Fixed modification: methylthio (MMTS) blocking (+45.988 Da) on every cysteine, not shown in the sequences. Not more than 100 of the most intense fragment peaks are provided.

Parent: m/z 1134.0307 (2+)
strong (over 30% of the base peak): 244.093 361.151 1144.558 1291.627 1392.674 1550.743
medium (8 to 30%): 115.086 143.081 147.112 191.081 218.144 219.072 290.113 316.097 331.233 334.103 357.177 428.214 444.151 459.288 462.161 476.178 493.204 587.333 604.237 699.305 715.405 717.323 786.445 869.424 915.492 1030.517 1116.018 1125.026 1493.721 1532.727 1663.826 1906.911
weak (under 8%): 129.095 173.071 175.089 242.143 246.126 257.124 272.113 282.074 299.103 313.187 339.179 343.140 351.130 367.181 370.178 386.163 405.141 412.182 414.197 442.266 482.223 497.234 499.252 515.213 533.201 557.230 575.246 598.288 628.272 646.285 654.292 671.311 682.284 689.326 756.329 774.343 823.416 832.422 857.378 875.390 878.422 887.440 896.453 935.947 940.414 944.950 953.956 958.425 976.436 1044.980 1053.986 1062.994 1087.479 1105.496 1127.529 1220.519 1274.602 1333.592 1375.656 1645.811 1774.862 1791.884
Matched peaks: 1550.74 is y14 | 1392.67 is y12 | 1291.63 is y11 | 361.15 is b3 | 1144.56 is y10 | 244.09 is int DQ | 717.32 is b6 | 1663.83 is y15 | 1493.72 is y13 | 334.10 is int W(+31.99)D | 331.23 is y3 | 459.29 is y4 | 604.24 is b5 | 786.45 is y7 | 143.08 is b2 | 715.41 is y6 | 1030.52 is y9 | 357.18 is int DQL | 462.16 is int W(+31.99)DQ | 915.49 is y8 | 699.31 is b6-H2O | 1906.91 is y17 | 290.11 is int AW(+31.99) | 1532.73 is y14-H2O | 1125.03 is parent-H2O++ | 476.18 is b4 | 147.11 is y1 | 115.09 is a2 | 832.42 is y15++ | 857.38 is b8-H2O | 689.33 is a6 | 887.44 is y16-H2O++ | 875.39 is b8 | 774.34 is b7 | 958.43 is b9-H2O | 944.95 is y17-H2O++ | 343.14 is b3-H2O | 575.25 is int W(+31.99)DQL | 896.45 is y16++ | 1062.99 is y18++ | 1053.99 is y18-H2O++ | 756.33 is b7-H2O | 1791.88 is y16 | 442.27 is y4-NH3 | 1774.86 is y16-NH3 | 953.96 is y17++ | 533.20 is int AW(+31.99)DQ | 1127.53 is y10-NH3 | 1645.81 is y15-H2O | 414.20 is int DQLG | 1105.50 is b10-H2O | 1375.66 is y12-NH3 | 313.19 is int QLA | 1220.52 is b11-NH3 | 976.44 is b9 | 823.42 is y15-H2O++ | 257.12 is int QQ | 405.14 is int AW(+31.99)D | 1274.60 is y11-NH3
Candidate: AAW(+31.99)DQLGTTFNDEAQQQLAK - 0.90
Modified residues: dioxidation on W3 | Monoisotopic mass: 2266.0502 Da | Mass error: -1.5 ppm | Intensity explained: 75% | Bond coverage: 16 of 19 | Observed mass: 2266.047 Da | Residues the ladder does not order: L18-A19

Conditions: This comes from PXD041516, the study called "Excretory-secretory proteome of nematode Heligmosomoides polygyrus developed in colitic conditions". Organism(s): Heligmosomoides polygyrus bakeri. Sample conditions: material: excretory-secretory products; time: L4 stage (6 days post infection). Digestion enzyme: trypsin. Instrument = LTQ Orbitrap Elite.